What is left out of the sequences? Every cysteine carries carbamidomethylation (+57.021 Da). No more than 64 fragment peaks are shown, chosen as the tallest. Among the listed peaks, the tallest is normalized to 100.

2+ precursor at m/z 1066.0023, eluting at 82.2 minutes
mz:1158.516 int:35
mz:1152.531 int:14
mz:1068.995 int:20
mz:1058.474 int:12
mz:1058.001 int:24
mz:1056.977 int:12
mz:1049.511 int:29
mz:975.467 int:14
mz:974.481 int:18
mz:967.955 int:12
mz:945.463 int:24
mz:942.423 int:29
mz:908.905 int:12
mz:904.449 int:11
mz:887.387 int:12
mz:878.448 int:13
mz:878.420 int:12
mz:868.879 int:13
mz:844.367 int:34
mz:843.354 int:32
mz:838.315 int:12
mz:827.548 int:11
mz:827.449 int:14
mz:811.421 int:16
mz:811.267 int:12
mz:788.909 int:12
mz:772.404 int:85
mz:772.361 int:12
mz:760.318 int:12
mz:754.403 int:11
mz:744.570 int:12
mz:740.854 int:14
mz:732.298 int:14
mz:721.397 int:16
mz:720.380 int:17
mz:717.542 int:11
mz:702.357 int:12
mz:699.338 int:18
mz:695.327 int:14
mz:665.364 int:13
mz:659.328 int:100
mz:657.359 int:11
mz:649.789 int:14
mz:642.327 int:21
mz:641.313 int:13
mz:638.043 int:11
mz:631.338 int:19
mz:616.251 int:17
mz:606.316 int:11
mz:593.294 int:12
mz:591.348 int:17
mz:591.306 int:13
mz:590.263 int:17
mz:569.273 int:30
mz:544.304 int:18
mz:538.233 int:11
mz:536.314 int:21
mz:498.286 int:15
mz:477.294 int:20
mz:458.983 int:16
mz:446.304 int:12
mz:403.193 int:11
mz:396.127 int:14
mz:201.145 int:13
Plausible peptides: {"SLLTEDIMASQVCNGM(ox)FAK": "90%"}
Molecular formula: C89H147N23O31S3; Calculated mass: 2129.9795 Da; Error: +4.9 ppm; Matched intensity: 31%; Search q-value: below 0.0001; Protein match: Uncharacterized protein C26H5.07c (SPAC26H5.07c, O13989); Neutral mass: 2129.990 Da
Matched peaks: 659.328: b6 | 772.404: b7 | 843.354: y7 | 569.273: y5 | 942.423: y8 | 544.304: b5 | 974.481: b9 | 641.313: b6-H2O | 878.420: y8-CH4SO | 1056.977: p-H2O^2+ | 754.403: b7-H2O

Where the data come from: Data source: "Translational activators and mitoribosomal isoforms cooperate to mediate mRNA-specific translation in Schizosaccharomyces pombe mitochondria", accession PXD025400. Derived from Schizosaccharomyces pombe 927. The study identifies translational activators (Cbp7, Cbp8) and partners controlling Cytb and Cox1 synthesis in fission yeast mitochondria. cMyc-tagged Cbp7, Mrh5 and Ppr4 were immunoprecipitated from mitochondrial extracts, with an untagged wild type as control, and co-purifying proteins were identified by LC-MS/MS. Sample details: material: mitochondria; extract: anti-cMyc immunoprecipitate. The enzyme used for digestion was trypsin. Tandem mass spectra were obtained on timsTOF Pro.